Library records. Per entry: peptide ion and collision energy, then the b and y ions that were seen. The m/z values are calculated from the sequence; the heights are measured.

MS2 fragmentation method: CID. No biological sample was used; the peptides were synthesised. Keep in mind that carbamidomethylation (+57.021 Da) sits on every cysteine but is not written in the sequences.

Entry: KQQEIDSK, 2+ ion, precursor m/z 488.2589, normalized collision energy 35
234.145[53] [y(2)],
257.161[2] [b(2)],
360.182[6] [y(6)^2],
385.219[2] [b(3)],
415.206[17] [b(7)^2],
424.211[4] [y(7)^2],
462.256[14] [y(4)],
514.262[4] [b(4)],
627.346[2] [b(5)],
719.357[17] [y(6)],
742.373[100] [b(6)],
829.405[10] [b(7)],
847.416[17] [y(7)]

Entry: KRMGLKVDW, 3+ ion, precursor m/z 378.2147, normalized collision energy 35
143.105[1] [b(2)^2],
205.097[47] [y(1)],
208.626[1] [b(3)^2],
237.136[1] [b(4)^2],
274.147[2] [y(4)^2],
285.203[7] [b(2)],
293.678[2] [b(5)^2],
320.124[9] [y(2)],
330.689[3] [y(5)^2],
357.726[100] [b(6)^2],
407.260[12] [b(7)^2],
416.244[6] [b(3)],
419.193[3] [y(3)],
424.720[4] [y(7)^2],
464.773[72] [b(8)^2],
502.771[18] [y(8)^2],
547.287[10] [y(4)],
586.349[3] [b(5)],
660.372[1] [y(5)],
714.444[1] [b(6)],
717.393[4] [y(6)],
813.513[1] [b(7)],
848.433[1] [y(7)]

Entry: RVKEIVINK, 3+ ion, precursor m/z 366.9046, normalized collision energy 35
131.081[3] [y(2)^2],
147.113[35] [y(1)],
192.640[2] [b(3)^2],
237.158[12] [y(4)^2],
256.177[31] [b(2)],
257.161[47] [b(4)^2],
261.156[34] [y(2)],
293.700[20] [y(5)^2],
313.703[79] [b(5)^2],
358.221[37] [y(6)^2],
363.237[1] [b(6)^2],
374.240[63] [y(3)],
384.272[66] [b(3)],
419.779[27] [b(7)^2],
422.269[15] [y(7)^2],
471.803[25] [y(8)^2],
473.308[100] [y(4)],
513.314[36] [b(4)],
586.392[31] [y(5)],
626.398[12] [b(5)],
715.435[4] [y(6)],
725.467[6] [b(6)],
838.551[1] [b(7)],
843.530[1] [y(7)]

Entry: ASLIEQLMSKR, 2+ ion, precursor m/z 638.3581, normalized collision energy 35
175.119[1] [y(1)],
272.160[11] [b(3)],
303.214[4] [y(2)],
381.718[3] [y(6)^2],
385.245[6] [b(4)],
390.246[26] [y(3)],
446.239[6] [y(7)^2],
502.781[42] [y(8)^2],
514.287[5] [b(5)],
521.286[39] [y(4)],
551.302[1] [b(10)^2],
559.324[33] [y(9)^2],
602.840[23] [y(10)^2],
634.370[6] [y(5)],
642.346[1] [b(6)],
755.430[9] [b(7)],
762.429[54] [y(6)],
886.470[4] [b(8)],
891.472[100] [y(7)],
973.502[2] [b(9)],
1004.556[24] [y(8)],
1101.597[4] [b(10)],
1117.640[4] [y(9)],
1204.672[1] [y(10)]

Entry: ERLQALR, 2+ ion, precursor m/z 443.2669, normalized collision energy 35
175.119[24] [y(1)],
244.153[3] [y(4)^2],
264.150[4] [b(4)^2],
286.151[22] [b(2)],
288.203[8] [y(2)],
299.669[2] [b(5)^2],
300.695[2] [y(5)^2],
356.211[1] [b(6)^2],
359.240[15] [y(3)],
378.746[100] [y(6)^2],
399.235[4] [b(3)],
487.299[13] [y(4)],
527.294[5] [b(4)],
598.331[15] [b(5)],
600.383[27] [y(5)],
711.415[31] [b(6)],
756.484[1] [y(6)]

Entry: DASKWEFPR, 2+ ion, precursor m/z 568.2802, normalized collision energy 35
175.119[2] [y(1)],
187.071[2] [b(2)],
272.172[7] [y(2)],
274.103[2] [b(3)],
294.642[1] [b(5)^2],
359.164[1] [b(6)^2],
402.198[5] [b(4)],
419.240[26] [y(3)],
431.732[17] [y(6)^2],
475.248[28] [y(7)^2],
481.224[1] [b(8)^2],
510.767[48] [y(8)^2],
548.283[34] [y(4)],
588.278[7] [b(5)],
717.320[9] [b(6)],
734.362[100] [y(5)],
862.457[7] [y(6)],
864.389[4] [b(7)],
949.489[5] [y(7)],
961.441[1] [b(8)],
1020.526[1] [y(8)]

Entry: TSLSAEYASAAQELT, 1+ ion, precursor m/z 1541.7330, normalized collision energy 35
460.240[1] [b(5)],
490.251[1] [y(4)],
589.283[1] [b(6)],
632.325[1] [y(6)],
719.357[7] [y(7)],
752.346[5] [b(7)],
790.394[6] [y(8)],
823.383[9] [b(8)],
910.415[8] [b(9)],
953.457[8] [y(9)],
981.452[14] [b(10)],
1052.490[27] [b(11)],
1082.500[4] [y(10)],
1153.537[2] [y(11)],
1180.548[27] [b(12)],
1240.569[5] [y(12)],
1309.591[84] [b(13)],
1353.653[5] [y(13)],
1422.675[100] [b(14)],
1440.685[1] [y(14)]

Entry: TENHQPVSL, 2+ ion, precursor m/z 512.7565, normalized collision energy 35
219.134[48] [y(2)],
231.098[4] [b(2)],
305.633[1] [b(5)^2],
318.202[1] [y(3)],
345.140[1] [b(3)],
354.159[2] [b(6)^2],
397.711[4] [y(7)^2],
403.693[13] [b(7)^2],
415.255[18] [y(4)],
447.209[45] [b(8)^2],
462.233[1] [y(8)^2],
482.199[4] [b(4)],
543.314[1] [y(5)],
610.258[14] [b(5)],
680.373[1] [y(6)],
707.311[2] [b(6)],
794.416[7] [y(7)],
806.379[100] [b(7)],
893.411[6] [b(8)],
923.458[1] [y(8)]

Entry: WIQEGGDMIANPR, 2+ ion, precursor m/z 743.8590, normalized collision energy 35
272.172[89] [y(2)],
300.171[24] [b(2)],
386.215[64] [y(3)],
408.705[1] [y(7)^2],
428.229[26] [b(3)],
437.216[1] [y(8)^2],
457.252[85] [y(4)],
465.727[1] [y(9)^2],
530.248[3] [y(10)^2],
557.272[30] [b(4)],
570.336[38] [y(5)],
594.277[100] [y(11)^2],
614.293[16] [b(5)],
650.819[5] [y(12)^2],
671.315[5] [b(6)],
701.376[28] [y(6)],
786.342[13] [b(7)],
816.403[14] [y(7)],
873.425[29] [y(8)],
917.382[16] [b(8)],
930.446[76] [y(9)],
1030.466[43] [b(9)],
1059.489[80] [y(10)],
1101.503[55] [b(10)],
1187.547[71] [y(11)],
1215.546[57] [b(11)],
1300.631[1] [y(12)],
1312.599[6] [b(12)]

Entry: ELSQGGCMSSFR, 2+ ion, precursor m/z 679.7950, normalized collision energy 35
243.134[3] [b(2)],
322.187[12] [y(2)],
330.166[2] [b(3)],
394.165[2] [y(6)^2],
409.219[29] [y(3)],
422.676[7] [y(7)^2],
451.186[1] [y(8)^2],
458.225[3] [b(4)],
496.251[46] [y(4)],
515.216[20] [y(9)^2],
515.246[20] [b(5)],
558.732[84] [y(10)^2],
572.267[4] [b(6)],
615.274[11] [y(11)^2],
627.292[29] [y(5)],
732.298[4] [b(7)],
787.323[18] [y(6)],
844.344[31] [y(7)],
863.339[5] [b(8)],
901.365[100] [y(8)],
950.371[5] [b(9)],
1029.424[12] [y(9)],
1037.403[2] [b(10)],
1116.456[16] [y(10)],
1184.471[4] [b(11)],
1229.540[1] [y(11)]

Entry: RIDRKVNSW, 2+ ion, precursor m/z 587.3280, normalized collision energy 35
205.097[4] [y(1)],
270.192[11] [b(2)],
271.164[4] [b(4)^2],
292.129[8] [y(2)],
335.211[11] [b(5)^2],
385.219[100] [b(3)],
395.222[2] [y(6)^2],
406.172[4] [y(3)],
441.767[25] [b(7)^2],
505.241[6] [y(4)],
541.320[22] [b(4)],
633.336[20] [y(5)],
669.415[3] [b(5)],
768.484[2] [b(6)],
789.437[95] [y(6)],
882.527[2] [b(7)],
904.464[12] [y(7)],
969.559[1] [b(8)],
1017.548[16] [y(8)]

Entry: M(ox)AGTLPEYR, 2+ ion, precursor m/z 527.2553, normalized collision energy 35
175.119[1] [y(1)],
219.080[18] [b(2)],
276.101[5] [b(3)],
282.642[1] [y(4)^2],
338.182[17] [y(2)],
339.184[2] [y(5)^2],
377.149[15] [b(4)],
389.708[1] [y(6)^2],
418.219[1] [y(7)^2],
453.738[1] [y(8)^2],
467.225[2] [y(3)],
490.233[26] [b(5)],
564.278[100] [y(4)],
587.286[1] [b(6)],
677.362[38] [y(5)],
716.328[6] [b(7)],
778.409[18] [y(6)],
835.431[46] [y(7)],
879.392[1] [b(8)],
906.468[4] [y(8)]

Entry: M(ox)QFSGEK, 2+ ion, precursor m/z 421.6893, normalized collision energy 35
147.113[15] [y(1)],
276.101[36] [b(2)],
276.155[36] [y(2)],
284.142[3] [y(5)^2],
333.177[22] [y(3)],
348.172[7] [y(6)^2],
510.202[7] [b(4)],
567.223[100] [b(5)],
567.277[100] [y(5)],
695.336[15] [y(6)],
696.266[20] [b(6)]

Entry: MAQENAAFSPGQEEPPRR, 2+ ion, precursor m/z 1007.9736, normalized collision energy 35
428.273[10] [y(3)],
460.186[9] [b(4)],
525.326[97] [y(4)],
533.275[10] [y(9)^2],
574.229[2] [b(5)],
576.791[5] [y(10)^2],
645.266[10] [b(6)],
650.326[5] [y(11)^2],
654.368[36] [y(5)],
685.844[35] [y(12)^2],
716.303[32] [b(7)],
721.363[34] [y(13)^2],
778.384[78] [y(14)^2],
783.411[10] [y(6)],
842.906[17] [y(15)^2],
863.372[32] [b(8)],
906.935[43] [y(16)^2],
911.469[48] [y(7)],
942.453[66] [y(17)^2],
950.404[48] [b(9)],
968.491[100] [y(8)],
1047.456[14] [b(10)],
1065.544[37] [y(9)],
1104.478[13] [b(11)],
1152.576[37] [y(10)],
1299.644[13] [y(11)],
1361.579[3] [b(13)],
1370.681[8] [y(12)],
1441.718[27] [y(13)],
1490.622[26] [b(14)],
1555.761[11] [y(14)],
1684.727[10] [b(16)],
1684.804[10] [y(15)],
1840.828[20] [b(17)]